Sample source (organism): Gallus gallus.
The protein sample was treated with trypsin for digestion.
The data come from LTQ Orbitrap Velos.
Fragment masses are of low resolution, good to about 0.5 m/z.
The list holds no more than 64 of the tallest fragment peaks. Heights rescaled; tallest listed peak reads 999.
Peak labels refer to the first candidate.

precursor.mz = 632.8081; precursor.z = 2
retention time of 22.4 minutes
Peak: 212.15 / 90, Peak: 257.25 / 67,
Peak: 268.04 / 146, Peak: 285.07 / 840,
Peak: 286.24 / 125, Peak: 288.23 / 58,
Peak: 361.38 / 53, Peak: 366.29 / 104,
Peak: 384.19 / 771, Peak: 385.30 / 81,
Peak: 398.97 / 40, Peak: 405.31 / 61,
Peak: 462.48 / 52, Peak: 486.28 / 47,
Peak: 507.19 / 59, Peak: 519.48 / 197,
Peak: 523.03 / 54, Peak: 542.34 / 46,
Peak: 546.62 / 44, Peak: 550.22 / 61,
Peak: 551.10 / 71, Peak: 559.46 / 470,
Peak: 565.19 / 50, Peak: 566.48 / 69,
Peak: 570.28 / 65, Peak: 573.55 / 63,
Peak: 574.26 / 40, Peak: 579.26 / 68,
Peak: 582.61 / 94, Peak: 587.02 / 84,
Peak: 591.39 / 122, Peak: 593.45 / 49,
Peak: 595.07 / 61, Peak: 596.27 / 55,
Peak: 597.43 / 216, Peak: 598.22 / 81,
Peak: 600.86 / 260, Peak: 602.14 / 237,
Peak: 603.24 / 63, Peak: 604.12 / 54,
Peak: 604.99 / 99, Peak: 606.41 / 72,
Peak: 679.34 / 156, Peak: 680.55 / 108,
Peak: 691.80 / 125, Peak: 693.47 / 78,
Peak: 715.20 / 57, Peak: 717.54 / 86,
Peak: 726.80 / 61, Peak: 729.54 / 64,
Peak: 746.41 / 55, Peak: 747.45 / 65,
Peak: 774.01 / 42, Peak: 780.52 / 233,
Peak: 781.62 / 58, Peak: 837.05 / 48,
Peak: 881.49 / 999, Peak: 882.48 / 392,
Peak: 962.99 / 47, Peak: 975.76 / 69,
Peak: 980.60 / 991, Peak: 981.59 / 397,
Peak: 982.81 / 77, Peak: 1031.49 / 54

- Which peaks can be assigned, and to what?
  361.38 y(3) +SVR | 462.48 y(4) +T | 519.48 y(5) +G | 679.34 y(6) +C[Carbamidomethyl] | 780.52 y(7) +T | 881.49 y(8) +T | 980.60 y(9) +V | 559.46 y(10)^2 +H | 285.07 b(2) +FH | 384.19 b(3) +V | 746.41 b(6) +TTC[Carbamidomethyl] | 366.29 b(3)-H2O | 385.30 b(3) isotope | 781.62 y(7) isotope | 882.48 y(8) isotope | 981.59 y(9) isotope

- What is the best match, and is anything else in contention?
  FHVTTC[Carbamidomethyl]GTSVR (very high)

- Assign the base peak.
  m/z 881.49 = y(8); the last 8 residues (TTCGTSVR), charge 1+.

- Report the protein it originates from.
  Long intergenic non-protein coding RNA 954 (LINC00954, A0A8V0XAA5), residues 648 to 658.